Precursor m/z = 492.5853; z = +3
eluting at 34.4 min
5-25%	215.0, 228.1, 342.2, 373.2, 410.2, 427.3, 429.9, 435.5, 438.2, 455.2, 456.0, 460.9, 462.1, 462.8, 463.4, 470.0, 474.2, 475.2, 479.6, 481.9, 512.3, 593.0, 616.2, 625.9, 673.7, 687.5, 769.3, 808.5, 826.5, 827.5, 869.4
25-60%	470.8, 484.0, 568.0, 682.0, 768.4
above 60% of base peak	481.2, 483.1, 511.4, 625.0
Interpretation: LNNIYIM[Oxidation]AHSGAR (confidence 0.99)
PTMs: oxidation on M7
Chemical formula: C63H102N20O19S
Precursor mass error: -0.7 ppm
Share of listed intensity explained: 43%
Taxon: Clostridioides difficile
Neutral mass: 1474.734 Da
Order not fixed by the main ion series: I6-A8, H9-R13
What each peak is: b2 or y2-H2O at 228.1, b3 at 342.2, y7++ or y4-NH3 at 373.2, a4 at 427.3, y8++ at 429.9, b4-NH3 at 438.2, b4 at 455.2, b8++ at 475.2, y9++ at 511.4, y10++ at 568.0, y11++ at 625.0, y12++ at 682.0

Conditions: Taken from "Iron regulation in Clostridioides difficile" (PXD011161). Sampled organism(s): Clostridioides difficile 050-P50-2011. Cells lysed by sonication in urea/thiourea/CHAPS buffer, acetone precipitation, SDS-PAGE with lanes cut into 10 slices, in-gel trypsin digestion; nanoLC (self-packed C18, 80 min acetic acid/acetonitrile gradient) on an Orbitrap Elite. Sample details: material: cells (cytoplasmic proteome); genotype: wild type; treatment: low iron; dose: 0.2 µM iron; time: exponential growth phase; medium: Clostridium difficile minimal medium (CDMM). Proteolysis: trypsin. Recorded with CID fragmentation (instrument: LTQ Orbitrap Elite). Low-resolution MS/MS; allow 0.5 m/z on fragment masses.